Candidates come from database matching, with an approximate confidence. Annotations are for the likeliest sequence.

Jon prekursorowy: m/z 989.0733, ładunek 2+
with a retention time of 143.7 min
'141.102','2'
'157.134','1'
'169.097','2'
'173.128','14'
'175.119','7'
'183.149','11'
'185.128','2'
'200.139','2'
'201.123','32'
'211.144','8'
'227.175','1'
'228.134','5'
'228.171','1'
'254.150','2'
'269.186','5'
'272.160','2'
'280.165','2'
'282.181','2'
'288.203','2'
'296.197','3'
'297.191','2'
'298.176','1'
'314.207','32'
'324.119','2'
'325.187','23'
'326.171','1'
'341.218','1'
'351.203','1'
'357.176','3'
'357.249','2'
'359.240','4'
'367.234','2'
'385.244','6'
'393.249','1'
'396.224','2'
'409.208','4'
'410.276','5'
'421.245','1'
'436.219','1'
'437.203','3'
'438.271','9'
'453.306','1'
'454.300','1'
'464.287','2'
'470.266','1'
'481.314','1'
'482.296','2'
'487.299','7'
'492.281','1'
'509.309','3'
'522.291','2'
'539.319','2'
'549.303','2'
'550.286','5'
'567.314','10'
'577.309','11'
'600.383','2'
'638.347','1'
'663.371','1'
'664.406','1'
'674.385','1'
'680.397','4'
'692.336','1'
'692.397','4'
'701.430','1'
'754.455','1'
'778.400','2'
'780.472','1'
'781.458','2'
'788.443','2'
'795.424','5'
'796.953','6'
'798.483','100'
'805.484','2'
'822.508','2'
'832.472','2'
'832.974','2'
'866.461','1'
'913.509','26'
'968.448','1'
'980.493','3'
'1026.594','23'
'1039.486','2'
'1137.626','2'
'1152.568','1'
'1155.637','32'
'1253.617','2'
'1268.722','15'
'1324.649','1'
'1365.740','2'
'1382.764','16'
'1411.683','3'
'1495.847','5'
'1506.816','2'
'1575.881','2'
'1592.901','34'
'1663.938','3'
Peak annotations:
175.119 → y1 +R
288.203 → y2 +I
359.240 → y3 +A
487.299 → y4 +Q
600.383 → y5 +I
701.430 → y6 +T
798.483 → y7 +P
913.509 → y8 +D
1026.594 → y9 +I
1155.637 → y10 +E
1268.722 → y11 +L
1382.764 → y12 +N
1495.847 → y13 +L
1592.901 → y14 +P
796.953 → y14 2+
1663.938 → y15 +A
832.472 → y15 2+
201.123 → b2 +SL
314.207 → b3 +L
385.244 → b4 +A
482.296 → b5 +P
822.508 → b8 +LNL
780.472 → y7-H2O
781.458 → y7-NH3
1137.626 → y10-H2O
1365.740 → y12-NH3
1575.881 → y14-NH3
788.443 → y14-NH3 2+
296.197 → b3-H2O
367.234 → b4-H2O
464.287 → b5-H2O
692.397 → b7-NH3
805.484 → b8-NH3
173.128 → a2
357.249 → a4
454.300 → a5
141.102 → int AP-CO
157.134 → int LA-CO
169.097 → int AP
183.149 → int PL-CO
185.128 → int LA
200.139 → int LN-CO
211.144 → int PL
227.175 → int LL
228.134 → int LN
282.181 → int LAP
325.187 → int PLN
326.171 → int IDP
341.218 → int LNL
357.176 → int NLE
396.224 → int APLN
438.271 → int PLNL
567.314 → int PLNLE
680.397 → int PLNLEI
832.974 → y15 2+ isotope
Hits:
1. SLLAPLNLEIDPTIQAIR (prob. 99%)
Theoretical neutral mass: 1976.1306 Da | Mass error: +0.7 ppm | Explained intensity: 84% | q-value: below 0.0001

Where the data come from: Species sampled: Dicentrarchus labrax. Sample details: material: liver; time: 85 days of feeding. Digested with trypsin. Source instrument: Q Exactive.